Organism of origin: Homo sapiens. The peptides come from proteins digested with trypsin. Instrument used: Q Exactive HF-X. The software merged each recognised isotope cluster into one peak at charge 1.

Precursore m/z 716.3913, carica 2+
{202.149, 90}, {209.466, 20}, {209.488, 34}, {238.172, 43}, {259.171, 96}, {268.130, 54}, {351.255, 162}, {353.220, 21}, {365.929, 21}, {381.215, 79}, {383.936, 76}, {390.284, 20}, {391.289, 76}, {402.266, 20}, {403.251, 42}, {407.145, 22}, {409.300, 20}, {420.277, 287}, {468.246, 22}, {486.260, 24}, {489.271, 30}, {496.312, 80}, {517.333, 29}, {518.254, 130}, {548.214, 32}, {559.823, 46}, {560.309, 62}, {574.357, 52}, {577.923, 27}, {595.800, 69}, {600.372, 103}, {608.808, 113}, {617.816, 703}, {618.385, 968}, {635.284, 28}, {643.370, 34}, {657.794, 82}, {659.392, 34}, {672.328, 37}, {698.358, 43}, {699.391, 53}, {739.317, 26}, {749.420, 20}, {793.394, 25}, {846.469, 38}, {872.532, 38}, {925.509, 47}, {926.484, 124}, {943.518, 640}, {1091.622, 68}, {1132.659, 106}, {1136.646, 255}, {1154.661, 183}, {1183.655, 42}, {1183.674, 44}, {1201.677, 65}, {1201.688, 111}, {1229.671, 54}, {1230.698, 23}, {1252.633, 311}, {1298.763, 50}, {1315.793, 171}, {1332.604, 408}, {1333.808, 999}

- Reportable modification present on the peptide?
  The answer is yes: a SILAC label on K1, phosphorylation on S2, a SILAC label on K4 and a SILAC label on K12.

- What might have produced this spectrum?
  K[Label:2H(4)]S[Phospho]GK[Label:2H(4)]PPLQNNEK[Label:2H(4)] (confidence 0.99)

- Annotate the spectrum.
  749.420 -> y6 | 846.469 -> y7 | 943.518 -> y8 | 1132.659 -> y10 | 489.271 -> b4 | 925.509 -> y8-H2O | 926.484 -> y8-NH3 | 1201.677 -> y11-H3PO4 | 202.149 -> b2-H3PO4 | 259.171 -> b3-H3PO4 | 391.289 -> b4-H3PO4 | 1183.674 -> b11-H3PO4

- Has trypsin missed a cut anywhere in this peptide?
  Missed cleavages: none.

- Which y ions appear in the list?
  y6, y7, y8 and y10.

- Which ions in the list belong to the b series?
  b4.

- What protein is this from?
  ATP-binding cassette sub-family D member 3 (ABCD3, P28288), residues 39 to 50.